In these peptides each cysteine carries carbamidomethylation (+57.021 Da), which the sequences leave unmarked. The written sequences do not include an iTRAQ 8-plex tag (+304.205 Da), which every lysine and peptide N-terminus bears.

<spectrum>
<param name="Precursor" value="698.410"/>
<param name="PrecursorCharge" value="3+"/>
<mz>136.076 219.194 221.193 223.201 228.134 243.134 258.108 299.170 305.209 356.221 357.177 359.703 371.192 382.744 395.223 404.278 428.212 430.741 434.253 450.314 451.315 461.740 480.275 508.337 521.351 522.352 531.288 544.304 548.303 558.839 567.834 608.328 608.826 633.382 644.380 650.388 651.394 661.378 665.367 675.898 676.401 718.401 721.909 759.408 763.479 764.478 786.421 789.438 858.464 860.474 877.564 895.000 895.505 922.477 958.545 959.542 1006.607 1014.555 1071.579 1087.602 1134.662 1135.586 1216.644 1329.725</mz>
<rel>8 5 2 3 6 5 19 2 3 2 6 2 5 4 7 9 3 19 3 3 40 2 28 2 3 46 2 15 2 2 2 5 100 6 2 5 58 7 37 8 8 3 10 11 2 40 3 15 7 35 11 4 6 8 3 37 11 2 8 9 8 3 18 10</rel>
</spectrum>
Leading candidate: EAGRQIEQLLEAK
Match confidence: medium, 75%
Runners-up: EAGRQIQELLEAK [very low, 25%]
Peak identities, assuming the first:
243.134,internal-IE
258.108,internal-EQ
305.209,intact tag
359.703,b4^2
371.192,internal-QIE
382.744,y4^2
434.253,b1
451.315,y1
480.275,b6^2
522.352,y2
544.304,b3-18
558.839,y7-18^2
567.834,y7^2
608.826,b8^2
633.382,y3-18
651.394,y3
665.367,b9^2
718.401,b4
721.909,b10^2
764.478,y4
786.421,b11^2
877.564,y5
959.542,b6
1071.579,b7-17
1134.662,y7
1216.644,b8
1329.725,b9

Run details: The sample material stems from Phaeodactylum tricornutum. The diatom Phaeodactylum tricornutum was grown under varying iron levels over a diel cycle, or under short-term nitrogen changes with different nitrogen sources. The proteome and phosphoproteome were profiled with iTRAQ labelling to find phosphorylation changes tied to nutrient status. Conditions of this sample: material: cells. The protein sample was treated with trypsin for digestion. What were the spectra measured on? LTQ Orbitrap Velos.